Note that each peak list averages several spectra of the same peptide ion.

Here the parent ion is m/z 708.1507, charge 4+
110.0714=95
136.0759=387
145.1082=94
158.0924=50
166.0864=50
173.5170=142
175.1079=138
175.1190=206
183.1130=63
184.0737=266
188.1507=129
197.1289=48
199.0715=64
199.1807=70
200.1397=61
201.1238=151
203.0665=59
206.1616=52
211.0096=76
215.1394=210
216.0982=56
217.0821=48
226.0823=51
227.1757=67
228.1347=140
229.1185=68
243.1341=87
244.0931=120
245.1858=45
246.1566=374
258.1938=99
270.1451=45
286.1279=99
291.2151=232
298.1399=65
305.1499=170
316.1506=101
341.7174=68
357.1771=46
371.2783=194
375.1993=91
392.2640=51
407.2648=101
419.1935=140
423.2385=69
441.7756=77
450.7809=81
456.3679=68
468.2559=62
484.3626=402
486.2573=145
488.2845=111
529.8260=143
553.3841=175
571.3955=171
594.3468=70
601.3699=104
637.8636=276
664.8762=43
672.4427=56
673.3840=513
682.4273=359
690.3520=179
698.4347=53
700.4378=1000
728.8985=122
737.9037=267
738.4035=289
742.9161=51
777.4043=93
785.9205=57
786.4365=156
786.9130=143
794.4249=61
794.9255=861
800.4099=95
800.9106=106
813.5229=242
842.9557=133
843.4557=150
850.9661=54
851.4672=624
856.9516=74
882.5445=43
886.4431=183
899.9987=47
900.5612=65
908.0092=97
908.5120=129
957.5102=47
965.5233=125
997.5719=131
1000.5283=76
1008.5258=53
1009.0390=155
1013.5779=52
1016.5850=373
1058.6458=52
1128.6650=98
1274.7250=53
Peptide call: [+144.1021]-ILLSEISDILNEASEK[+144.1021]GQLLEAR 99%
Mods: an iTRAQ 4-plex tag on the N-terminus and an iTRAQ 4-plex tag on K16
Molecular formula: C118[13C]6H213N31[15N]2O41
Monoisotopic mass: 2828.5739 Da
Matched intensity: 68%
Bonds covered: 20 of 22
Order taken from the database: K16-Q18
What each peak is: 145.1082 (tag ion), 158.0924 (y1-NH3), 175.1190 (y1), 183.1130 (int(LS-H2O)), 199.0715 (int(SE-H2O)), 199.1807 (int(LL-CO)), 200.1397 (int(LN-CO)), 201.1238 (int(LS)), 203.0665 (int(SD)), 215.1394 (int(EI-CO)), 216.0982 (int(NE-CO)), 217.0821 (int(SE)), 226.0823 (int(NE-H2O)), 227.1757 (int(LL)), 228.1347 (int(LN)), 229.1185 (int(DI)), 243.1341 (int(EI)), 244.0931 (int(NE)), 246.1566 (y2), 258.1938 (b1), 298.1399 (int(ISD-H2O)), 316.1506 (int(ISD)), 357.1771 (int(LNE)), 371.2783 (b2), 375.1993 (y3), 456.3679 (a3), 484.3626 (b3), 488.2845 (y4), 529.8260 (y8++), 553.3841 (b4-H2O), 571.3955 (b4), 594.3468 (y9++), 601.3699 (y5), 637.8636 (y10++), 672.4427 (a5), 673.3840 (y11++), 682.4273 (b5-H2O), 700.4378 (b5), 728.8985 (y12-H2O++), 737.9037 (y12++), 738.4035 (y12++ M+1), 785.9205 (y13-H2O++), 794.9255 (y13++), 813.5229 (b6), 842.9557 (y14-NH3++), 843.4557 (y14-NH3++ M+1), 851.4672 (y14++), 882.5445 (b7-H2O), 900.5612 (b7), 908.0092 (y15++), 908.5120 (y15++ M+1), 965.5233 (y16++), 997.5719 (b8-H2O), 1000.5283 (y17-NH3++), 1009.0390 (y17++), 1013.5779 (b16-H2O++), 1058.6458 (y8), 1128.6650 (b9), 1274.7250 (y10)

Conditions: The sample was sourced from Plasmodium falciparum. Fragmentation: HCD.